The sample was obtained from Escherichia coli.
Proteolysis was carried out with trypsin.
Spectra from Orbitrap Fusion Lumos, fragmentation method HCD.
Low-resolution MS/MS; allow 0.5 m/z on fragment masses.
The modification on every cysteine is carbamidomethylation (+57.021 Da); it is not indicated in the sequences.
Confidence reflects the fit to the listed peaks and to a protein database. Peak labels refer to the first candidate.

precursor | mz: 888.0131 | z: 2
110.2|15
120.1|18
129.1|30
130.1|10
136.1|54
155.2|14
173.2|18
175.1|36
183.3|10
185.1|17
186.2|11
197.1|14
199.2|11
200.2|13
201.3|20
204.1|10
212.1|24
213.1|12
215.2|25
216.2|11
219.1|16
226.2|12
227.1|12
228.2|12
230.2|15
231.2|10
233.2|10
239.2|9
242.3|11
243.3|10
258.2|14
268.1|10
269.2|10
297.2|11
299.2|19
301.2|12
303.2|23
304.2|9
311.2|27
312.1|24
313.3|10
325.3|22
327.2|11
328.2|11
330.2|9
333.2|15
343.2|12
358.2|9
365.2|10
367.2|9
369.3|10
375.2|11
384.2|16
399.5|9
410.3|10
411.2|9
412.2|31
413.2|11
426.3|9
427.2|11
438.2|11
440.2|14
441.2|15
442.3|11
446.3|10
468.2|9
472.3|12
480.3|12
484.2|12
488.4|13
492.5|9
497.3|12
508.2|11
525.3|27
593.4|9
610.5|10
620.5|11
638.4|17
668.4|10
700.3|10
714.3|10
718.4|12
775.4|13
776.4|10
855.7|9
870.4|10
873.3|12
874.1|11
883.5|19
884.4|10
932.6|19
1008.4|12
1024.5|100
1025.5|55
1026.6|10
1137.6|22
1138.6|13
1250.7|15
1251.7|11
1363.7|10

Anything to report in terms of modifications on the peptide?
Negative.

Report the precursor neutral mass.
Take the m/z, subtract 1.00728, multiply what remains by 2, and you get 1774.012 Da.

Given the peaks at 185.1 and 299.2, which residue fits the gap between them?
The residue mass of asparagine (N) is 114.0, which matches the gap of 114.1.

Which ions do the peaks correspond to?
110.2 imm H; 175.1 y1; 185.1 b2; 299.2 b3; 384.2 a4; 412.2 b4; 413.2 b4 iso1; 497.3 a5; 508.2 b5-NH3; 525.3 b5; 638.4 b6; 870.4 y8; 1024.5 y10; 1025.5 y10 iso1; 1137.6 y11; 1138.6 y11 iso1; 1250.7 y12; 1251.7 y12 iso1; 1363.7 y13

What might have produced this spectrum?
SPNILLIPGTSSVAHLR
Confidence in the match: 98%

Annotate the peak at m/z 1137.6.
The signal at m/z 1137.6 is annotated y11: the last 11 residues (IPGTSSVAHLR), charge 1+.

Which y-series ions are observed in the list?
y1, y8, y10, y11, y12 and y13.

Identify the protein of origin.
Pyridoxine 4-dehydrogenase (pdxI, P25906), residues 246 to 262.